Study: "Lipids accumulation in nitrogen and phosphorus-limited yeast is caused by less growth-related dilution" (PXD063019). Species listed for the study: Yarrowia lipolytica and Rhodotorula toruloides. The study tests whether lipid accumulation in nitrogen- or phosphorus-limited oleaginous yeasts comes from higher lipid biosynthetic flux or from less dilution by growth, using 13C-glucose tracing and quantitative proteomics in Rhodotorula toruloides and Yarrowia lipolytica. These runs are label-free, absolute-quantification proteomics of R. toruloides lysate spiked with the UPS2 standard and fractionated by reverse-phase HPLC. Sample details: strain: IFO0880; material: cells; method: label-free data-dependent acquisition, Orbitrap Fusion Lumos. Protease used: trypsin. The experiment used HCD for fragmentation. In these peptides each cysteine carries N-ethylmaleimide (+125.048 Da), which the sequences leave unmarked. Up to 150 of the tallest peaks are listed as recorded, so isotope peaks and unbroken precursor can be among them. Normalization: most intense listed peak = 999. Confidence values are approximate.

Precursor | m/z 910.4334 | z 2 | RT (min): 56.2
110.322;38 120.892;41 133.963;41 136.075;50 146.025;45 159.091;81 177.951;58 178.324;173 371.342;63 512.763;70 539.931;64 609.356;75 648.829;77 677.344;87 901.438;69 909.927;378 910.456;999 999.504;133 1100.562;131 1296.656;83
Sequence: DTSYGPVTGFADSHPLR [high]
Molecular formula: C80H118N22O27 | Theoretical neutral mass: 1818.8537 Da | Bond coverage: 5 of 16 | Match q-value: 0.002 | Measured neutral mass: 1818.852 Da | Residues the ladder does not order: D1-Y4, P6-V7, G9-D12, S13-R17
Peaks accounted for:
| m/z | ion |
|---|---|
| 999.504 | y9 |
| 1100.562 | y10 |
| 677.344 | y13++ |
| 1296.656 | y12 |
| 648.829 | y12++ |
| 609.356 | y5 |
| 901.438 | p-H2O++ |
| 136.075 | imm(Y) |